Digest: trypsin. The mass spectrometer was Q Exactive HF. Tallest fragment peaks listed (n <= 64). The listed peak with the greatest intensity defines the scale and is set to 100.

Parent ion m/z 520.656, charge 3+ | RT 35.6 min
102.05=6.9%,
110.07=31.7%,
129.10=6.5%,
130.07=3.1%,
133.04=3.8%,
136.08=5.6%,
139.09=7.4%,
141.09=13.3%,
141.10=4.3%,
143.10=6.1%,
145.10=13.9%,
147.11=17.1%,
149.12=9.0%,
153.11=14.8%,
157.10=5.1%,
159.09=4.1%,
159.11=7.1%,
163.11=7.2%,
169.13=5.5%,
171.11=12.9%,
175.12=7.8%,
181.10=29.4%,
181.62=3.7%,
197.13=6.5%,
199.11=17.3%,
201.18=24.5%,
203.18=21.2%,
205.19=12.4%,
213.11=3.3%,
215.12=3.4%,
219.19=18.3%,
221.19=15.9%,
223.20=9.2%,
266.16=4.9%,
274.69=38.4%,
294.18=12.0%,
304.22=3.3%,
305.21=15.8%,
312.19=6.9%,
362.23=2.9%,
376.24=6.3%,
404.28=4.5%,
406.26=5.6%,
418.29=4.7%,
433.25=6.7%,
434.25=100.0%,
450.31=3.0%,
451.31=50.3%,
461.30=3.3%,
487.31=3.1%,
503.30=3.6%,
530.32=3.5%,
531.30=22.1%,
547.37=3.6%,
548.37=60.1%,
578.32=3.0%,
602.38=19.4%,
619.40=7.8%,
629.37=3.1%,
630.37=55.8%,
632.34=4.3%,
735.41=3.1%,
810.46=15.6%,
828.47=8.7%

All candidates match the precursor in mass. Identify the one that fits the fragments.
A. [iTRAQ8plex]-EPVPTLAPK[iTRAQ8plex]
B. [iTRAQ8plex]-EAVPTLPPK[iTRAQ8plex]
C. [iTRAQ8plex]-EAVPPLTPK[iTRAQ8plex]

A
Matched b and y fragment ions: 8 for A, 4 for B and 4 for C.

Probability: 0.99
Fragment annotation: 102.05 imm E, 169.13 int. PV-CO, 171.11 int. PT-CO, 181.10 int. PT-H2O, 197.13 int. PV, 199.11 int. PT, 274.69 y2++, 305.21 tag ion, 376.24 y8+++, 406.26 a1, 434.25 b1, 451.31 y1, 531.30 b2, 548.37 y2, 602.38 a3, 619.40 y3, 630.37 b3, 810.46 b5-H2O, 828.47 b5